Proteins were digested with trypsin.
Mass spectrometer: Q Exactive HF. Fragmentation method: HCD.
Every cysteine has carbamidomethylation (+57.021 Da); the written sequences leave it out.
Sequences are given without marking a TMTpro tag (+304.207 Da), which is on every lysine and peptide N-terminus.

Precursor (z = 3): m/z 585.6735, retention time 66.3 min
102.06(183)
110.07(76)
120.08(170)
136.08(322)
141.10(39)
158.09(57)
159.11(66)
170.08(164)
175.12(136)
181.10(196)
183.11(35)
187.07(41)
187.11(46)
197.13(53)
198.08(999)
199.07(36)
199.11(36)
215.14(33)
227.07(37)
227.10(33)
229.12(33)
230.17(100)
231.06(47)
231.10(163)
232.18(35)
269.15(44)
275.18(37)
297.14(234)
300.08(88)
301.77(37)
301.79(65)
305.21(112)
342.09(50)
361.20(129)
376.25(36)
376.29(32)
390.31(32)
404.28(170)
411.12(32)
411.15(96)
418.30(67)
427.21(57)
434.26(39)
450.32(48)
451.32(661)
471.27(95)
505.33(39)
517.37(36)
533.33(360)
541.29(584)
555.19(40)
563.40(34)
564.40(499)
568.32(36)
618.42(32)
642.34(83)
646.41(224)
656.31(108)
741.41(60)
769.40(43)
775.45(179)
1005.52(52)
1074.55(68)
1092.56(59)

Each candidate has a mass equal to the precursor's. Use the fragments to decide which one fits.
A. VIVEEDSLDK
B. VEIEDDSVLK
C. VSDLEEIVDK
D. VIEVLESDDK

Best fit: B
Matches (b and y ions) = 3 for A, 6 for B, 2 for C and 4 for D.

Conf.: 99%
What each peak is: 451.32 = y1, 564.40 = y2, 404.28 = b1, 533.33 = b2, 646.41 = b3, 775.45 = b4, 376.29 = a1, 505.33 = a2, 618.42 = a3, 102.06 = E immonium, 305.21 = cleaved tag